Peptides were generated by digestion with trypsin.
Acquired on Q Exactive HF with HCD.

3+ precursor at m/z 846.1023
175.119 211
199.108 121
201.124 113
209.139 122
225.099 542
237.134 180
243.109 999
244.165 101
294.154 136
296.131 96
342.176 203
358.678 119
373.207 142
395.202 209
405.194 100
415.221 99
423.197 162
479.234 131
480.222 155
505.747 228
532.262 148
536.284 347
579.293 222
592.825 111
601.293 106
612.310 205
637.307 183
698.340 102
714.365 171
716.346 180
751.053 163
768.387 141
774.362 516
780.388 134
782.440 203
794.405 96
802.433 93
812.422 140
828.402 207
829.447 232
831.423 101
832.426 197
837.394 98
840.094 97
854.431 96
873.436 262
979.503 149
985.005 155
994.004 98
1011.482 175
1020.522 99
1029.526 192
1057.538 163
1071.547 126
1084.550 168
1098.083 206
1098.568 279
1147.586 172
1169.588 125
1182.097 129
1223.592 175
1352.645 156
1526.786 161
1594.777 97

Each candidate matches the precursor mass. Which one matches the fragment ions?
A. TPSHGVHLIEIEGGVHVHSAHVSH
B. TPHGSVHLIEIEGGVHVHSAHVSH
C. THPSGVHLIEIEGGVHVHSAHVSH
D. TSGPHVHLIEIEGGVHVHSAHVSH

Answer: A, TPSHGVHLIEIEGGVHVHSAHVSH. The b and y ion matches total 32 for A, 30 for B, 30 for C and 28 for D.

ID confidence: firm
Peaks accounted for: b2 (199.108) | int. VH-CO (209.139) | y2-H2O (225.099) | int. VH (237.134) | y2 (243.109) | int. HGV (294.154) | y3 (342.176) | b7^2 (358.678) | a4 (395.202) | b4-H2O (405.194) | b8^2 (415.221) | b4 (423.197) | y4 (479.234) | b5 (480.222) | y9^2 (505.747) | y5-H2O (532.262) | b10^2 (536.284) | b6 (579.293) | b11^2 (592.825) | y12^2 (612.310) | y6 (637.307) | b7-H2O (698.340) | b14^2 (714.365) | b7 (716.346) | y21^3 (751.053) | y7 (774.362) | b8 (829.447) | b16^2 (832.426) | precursor-H2O^3 (840.094) | y16^2 (854.431) | y8 (873.436) | y18^2 (979.503) | b19-H2O^2 (985.005) | b19^2 (994.004) | b20-H2O^2 (1020.522) | b20^2 (1029.526) | y20^2 (1057.538) | b10 (1071.547) | b22^2 (1147.586) | y22^2 (1169.588) | b23-H2O^2 (1182.097) | y12 (1223.592) | y13 (1352.645) | b15 (1526.786) | y15 (1594.777)